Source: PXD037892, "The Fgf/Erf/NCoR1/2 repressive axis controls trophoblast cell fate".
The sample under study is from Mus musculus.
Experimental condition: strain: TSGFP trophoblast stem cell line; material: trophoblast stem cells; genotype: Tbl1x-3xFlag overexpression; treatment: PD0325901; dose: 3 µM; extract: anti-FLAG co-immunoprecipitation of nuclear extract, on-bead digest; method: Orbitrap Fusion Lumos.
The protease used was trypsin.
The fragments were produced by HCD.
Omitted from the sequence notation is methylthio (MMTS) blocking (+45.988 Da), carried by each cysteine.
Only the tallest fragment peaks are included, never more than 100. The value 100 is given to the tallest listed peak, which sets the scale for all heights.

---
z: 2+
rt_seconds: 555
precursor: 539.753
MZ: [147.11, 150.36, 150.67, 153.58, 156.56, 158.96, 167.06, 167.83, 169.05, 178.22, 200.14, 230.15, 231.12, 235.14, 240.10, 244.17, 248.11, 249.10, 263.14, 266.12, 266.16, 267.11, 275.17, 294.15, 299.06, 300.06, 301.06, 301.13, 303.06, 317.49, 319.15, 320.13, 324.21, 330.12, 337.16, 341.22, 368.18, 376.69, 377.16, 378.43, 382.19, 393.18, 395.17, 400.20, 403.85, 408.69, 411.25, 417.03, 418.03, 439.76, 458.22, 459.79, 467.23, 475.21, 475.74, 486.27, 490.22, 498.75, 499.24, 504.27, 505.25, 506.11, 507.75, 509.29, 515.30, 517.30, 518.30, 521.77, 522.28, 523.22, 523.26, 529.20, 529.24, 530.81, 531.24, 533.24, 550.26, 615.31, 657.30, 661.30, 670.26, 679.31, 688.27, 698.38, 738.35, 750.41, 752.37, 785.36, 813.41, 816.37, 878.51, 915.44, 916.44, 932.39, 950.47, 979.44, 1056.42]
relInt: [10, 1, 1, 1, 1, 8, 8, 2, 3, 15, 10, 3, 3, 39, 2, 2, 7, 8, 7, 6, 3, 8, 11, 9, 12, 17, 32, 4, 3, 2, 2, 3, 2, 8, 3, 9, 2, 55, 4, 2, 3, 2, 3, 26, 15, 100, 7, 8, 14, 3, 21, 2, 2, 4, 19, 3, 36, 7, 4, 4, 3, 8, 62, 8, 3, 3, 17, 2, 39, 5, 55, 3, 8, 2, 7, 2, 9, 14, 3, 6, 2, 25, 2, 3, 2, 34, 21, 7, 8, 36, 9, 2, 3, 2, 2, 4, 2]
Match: VYHEQQM[Oxidation]K, probability 99%
Modifications: oxidation on M7; Molecular formula: C46H71N13O15S; Intensity explained: 52%; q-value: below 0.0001; Source protein: Telomere-associated protein RIF1 (Rif1, Q6PR54); Protein positions: 2308-2315; Protein's organism: Mus musculus; Order not fixed by the main ion series: none
Peaks accounted for:
* 408.69 = y6++
* 507.75 = precursor-CH4SO++
* 376.69 = y6-CH4SO++
* 235.14 = a2
* 490.22 = y7++
* 816.37 = y6
* 400.20 = b3
* 679.31 = y5
* 752.37 = y6-CH4SO
* 458.22 = y7-CH4SO++
* 615.31 = y5-CH4SO
* 147.11 = y1
* 550.26 = y4
* 294.15 = y2
* 529.24 = b4
* 263.14 = b2
* 785.36 = b6
* 531.24 = precursor-NH3++
* 661.30 = y5-H2O
* 523.22 = int(HEQQ)
* 377.16 = int(HEQ-H2O)
* 979.44 = y7
* 486.27 = y4-CH4SO
* 657.30 = b5
* 395.17 = int(HEQ)
* 230.15 = y2-CH4SO
* 382.19 = b3-H2O
* 916.44 = y7-CH4SO isotope
* 393.18 = b6++
* 915.44 = y7-CH4SO
* 932.39 = b7
* 533.24 = y4-NH3